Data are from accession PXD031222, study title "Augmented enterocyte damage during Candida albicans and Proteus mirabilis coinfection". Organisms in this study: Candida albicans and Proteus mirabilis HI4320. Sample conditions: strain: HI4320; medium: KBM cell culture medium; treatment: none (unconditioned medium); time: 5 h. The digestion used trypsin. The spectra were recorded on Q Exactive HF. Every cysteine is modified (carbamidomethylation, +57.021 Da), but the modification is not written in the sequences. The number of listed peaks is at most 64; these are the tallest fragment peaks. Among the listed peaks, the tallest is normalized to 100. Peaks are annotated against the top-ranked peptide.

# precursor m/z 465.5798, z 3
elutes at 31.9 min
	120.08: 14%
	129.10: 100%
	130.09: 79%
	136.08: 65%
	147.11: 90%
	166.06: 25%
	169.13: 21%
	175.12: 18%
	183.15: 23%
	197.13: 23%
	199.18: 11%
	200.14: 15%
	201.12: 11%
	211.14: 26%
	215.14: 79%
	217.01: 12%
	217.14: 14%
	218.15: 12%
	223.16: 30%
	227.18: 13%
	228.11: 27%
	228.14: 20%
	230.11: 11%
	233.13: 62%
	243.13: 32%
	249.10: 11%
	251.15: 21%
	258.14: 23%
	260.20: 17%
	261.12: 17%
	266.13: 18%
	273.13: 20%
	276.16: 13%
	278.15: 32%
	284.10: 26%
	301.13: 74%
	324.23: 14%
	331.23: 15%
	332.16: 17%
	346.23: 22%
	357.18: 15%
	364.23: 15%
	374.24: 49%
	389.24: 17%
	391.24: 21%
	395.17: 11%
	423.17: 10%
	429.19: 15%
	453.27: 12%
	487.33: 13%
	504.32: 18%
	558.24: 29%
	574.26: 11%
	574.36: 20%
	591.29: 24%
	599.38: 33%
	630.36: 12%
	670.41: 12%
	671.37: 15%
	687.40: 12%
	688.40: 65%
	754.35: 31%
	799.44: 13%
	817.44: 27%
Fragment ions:
mz,ion
129.10,y1-H2O
130.09,y1-NH3
136.08,Y immonium
147.11,y1
261.12,y2-NH3
273.13,a2
278.15,y2
301.13,b2
391.24,y3
395.17,int. HQE
429.19,b3
504.32,y4
558.24,b4
754.35,b6
Leading candidate: YHQEPVHILMK
Reliability: 0.99
Mods: none
Calculated monoisotopic mass: 1393.7176 Da
Mass error: -0.1 ppm
Explained intensity: 36%
Bonds covered: 8 of 10
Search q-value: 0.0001
Source protein: Phosphoribosylformylglycinamidine synthase (purL, B4EZW3)
Location: 281-291
Likely interfering peptide: LENSLGGIK (2+), giving b2 243.13, y2 260.20, b3 357.18, y4 374.24, y5 487.33, y6 574.36, y7 688.40, y8 817.44